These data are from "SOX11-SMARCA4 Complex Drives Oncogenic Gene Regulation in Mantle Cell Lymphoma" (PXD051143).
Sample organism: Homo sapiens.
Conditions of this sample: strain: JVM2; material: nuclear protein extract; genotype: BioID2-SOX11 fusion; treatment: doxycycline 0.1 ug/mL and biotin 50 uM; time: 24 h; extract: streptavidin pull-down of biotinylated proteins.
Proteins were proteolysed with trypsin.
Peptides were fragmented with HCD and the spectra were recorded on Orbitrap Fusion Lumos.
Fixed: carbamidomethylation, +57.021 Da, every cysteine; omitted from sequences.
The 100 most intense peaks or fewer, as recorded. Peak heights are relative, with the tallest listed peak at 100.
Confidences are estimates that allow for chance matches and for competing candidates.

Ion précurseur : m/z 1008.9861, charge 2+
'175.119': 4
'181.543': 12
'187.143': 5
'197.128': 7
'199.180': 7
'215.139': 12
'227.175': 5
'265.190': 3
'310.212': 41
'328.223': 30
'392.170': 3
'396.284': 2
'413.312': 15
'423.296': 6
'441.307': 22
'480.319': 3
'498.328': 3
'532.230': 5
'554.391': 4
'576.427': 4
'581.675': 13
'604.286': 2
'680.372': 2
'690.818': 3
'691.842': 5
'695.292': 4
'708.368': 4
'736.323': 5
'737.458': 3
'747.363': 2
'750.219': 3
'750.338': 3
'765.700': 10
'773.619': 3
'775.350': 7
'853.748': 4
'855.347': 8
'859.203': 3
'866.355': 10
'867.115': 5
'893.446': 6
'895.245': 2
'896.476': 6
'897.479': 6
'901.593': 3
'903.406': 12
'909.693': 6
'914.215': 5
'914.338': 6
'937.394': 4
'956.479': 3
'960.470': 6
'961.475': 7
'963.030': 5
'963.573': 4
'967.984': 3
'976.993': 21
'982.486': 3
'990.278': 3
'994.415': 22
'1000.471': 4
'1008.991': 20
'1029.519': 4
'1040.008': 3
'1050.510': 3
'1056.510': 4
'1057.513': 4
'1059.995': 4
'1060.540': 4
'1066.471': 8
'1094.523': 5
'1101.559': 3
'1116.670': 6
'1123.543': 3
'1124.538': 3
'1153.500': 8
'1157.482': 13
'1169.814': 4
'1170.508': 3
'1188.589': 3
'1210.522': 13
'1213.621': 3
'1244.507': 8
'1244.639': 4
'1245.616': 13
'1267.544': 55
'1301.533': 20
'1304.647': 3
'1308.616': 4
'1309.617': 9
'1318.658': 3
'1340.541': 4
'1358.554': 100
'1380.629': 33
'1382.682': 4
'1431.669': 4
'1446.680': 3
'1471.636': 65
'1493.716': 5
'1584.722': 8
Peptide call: TLLDQHGQYPIWM(ox)NQR selected as M+1
How sure: leaning, 80%
Not ruled out: TLLDQHGQ(deam)YPIWM(ox)NQR (doubtful, 5%)
The extra dalton could be deamidation or an isotope peak.
Species: Homo sapiens
Observed mass: 2015.958 Da (M+1 peak)
Assigned peaks (top candidate): 175.12 -> y_1, 187.14 -> a_2, 197.13 -> b_2-18, 215.14 -> b_2, 310.21 -> b_3-18, 328.22 -> b_3, 680.37 -> a_6, 708.37 -> b_6, 750.34 -> y_5, 893.45 -> b_8, 896.48 -> y_7-64, 897.48 -> y_7-64 13C, 960.47 -> y_7, 961.48 -> y_7 13C, 1056.51 -> b_9, 1057.51 -> b_9 13C, 1123.54 -> y_8, 1124.54 -> y_8 13C, 1308.62 -> y_10, 1309.62 -> y_10 13C